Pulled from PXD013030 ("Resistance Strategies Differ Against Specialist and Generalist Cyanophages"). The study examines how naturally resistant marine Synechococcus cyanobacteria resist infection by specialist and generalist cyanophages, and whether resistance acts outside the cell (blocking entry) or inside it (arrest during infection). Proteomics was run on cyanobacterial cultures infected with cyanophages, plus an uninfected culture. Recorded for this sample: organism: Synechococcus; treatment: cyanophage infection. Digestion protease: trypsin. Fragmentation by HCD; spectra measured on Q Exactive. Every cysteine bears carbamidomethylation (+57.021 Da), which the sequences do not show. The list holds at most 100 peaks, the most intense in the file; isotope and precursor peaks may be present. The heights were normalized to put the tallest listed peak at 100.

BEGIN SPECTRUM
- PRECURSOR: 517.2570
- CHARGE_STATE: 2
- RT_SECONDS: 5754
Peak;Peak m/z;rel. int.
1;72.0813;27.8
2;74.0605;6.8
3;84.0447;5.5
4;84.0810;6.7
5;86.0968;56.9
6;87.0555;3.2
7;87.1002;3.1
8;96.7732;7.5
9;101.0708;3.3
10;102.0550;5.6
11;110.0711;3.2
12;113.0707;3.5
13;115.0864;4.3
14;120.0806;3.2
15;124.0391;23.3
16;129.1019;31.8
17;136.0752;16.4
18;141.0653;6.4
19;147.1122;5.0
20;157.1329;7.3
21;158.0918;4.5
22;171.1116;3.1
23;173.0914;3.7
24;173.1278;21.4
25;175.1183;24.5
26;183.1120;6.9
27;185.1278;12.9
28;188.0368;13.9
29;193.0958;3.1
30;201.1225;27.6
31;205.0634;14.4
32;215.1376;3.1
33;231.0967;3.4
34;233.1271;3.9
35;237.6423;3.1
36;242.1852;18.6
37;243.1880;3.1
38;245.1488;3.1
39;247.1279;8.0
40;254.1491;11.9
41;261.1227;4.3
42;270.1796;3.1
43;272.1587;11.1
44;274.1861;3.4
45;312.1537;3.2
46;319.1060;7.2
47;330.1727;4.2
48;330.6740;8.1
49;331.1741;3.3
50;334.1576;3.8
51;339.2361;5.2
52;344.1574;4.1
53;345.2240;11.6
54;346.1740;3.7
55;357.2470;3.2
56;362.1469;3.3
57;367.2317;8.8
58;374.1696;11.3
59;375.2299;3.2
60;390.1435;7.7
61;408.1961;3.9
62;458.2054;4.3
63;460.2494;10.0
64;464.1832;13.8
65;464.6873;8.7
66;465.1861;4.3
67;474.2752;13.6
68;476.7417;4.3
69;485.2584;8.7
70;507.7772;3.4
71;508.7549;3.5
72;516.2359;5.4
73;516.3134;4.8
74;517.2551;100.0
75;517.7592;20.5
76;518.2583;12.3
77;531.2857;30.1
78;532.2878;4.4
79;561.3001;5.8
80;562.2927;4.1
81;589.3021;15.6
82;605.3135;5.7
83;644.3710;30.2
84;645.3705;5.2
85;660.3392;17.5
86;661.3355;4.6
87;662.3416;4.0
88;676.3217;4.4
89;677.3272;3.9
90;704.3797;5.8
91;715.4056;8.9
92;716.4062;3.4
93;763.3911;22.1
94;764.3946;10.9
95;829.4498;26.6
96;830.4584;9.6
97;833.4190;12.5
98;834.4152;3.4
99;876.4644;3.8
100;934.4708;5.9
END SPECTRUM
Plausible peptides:
* GM[+15.9949]NALADAVR [99%]
Modifications: oxidation on M2; Monoisotopic mass: 1032.5022 Da; Share of listed intensity explained: 44%; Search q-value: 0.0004; Neutral mass: 1032.499 Da; Stretches of unproven order: G1-M2
Fragment ions: y1 175.12, y2 274.19, y3 345.22, y4 460.25, y5 531.29, y6 644.37, y7 715.41, y8 829.45, b2 205.06, b3 319.11, b4 390.14, y1-17 158.09, b2-64 141.07, a4 362.15, precursor-64^2 485.26, precursor^2 517.26, imm V 72.08, imm L/I 86.10, imm N 87.06, imm L/I+i 87.10, precursor^2+i 517.76, precursor^2+2i 518.26, y5+i 532.29, y6+i 645.37, y7+i 716.41, y8+i 830.46